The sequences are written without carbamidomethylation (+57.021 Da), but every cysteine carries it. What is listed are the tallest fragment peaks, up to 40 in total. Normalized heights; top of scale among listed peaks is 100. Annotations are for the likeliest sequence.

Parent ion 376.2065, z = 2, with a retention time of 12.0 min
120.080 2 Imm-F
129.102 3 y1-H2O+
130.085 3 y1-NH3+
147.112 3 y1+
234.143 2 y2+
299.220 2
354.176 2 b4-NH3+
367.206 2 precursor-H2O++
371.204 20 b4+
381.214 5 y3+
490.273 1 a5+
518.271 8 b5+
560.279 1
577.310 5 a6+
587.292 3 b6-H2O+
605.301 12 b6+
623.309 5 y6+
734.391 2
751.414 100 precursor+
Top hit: KQGGFSK
Confidence in the match: 99%
Formula: C33H54N10O10
Monoisotopic mass: 750.4024 Da
Error: -5.3 ppm
Share of listed intensity explained: 97%
Bonds covered: 4 of 6

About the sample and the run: The proteins were cleaved with trypsin.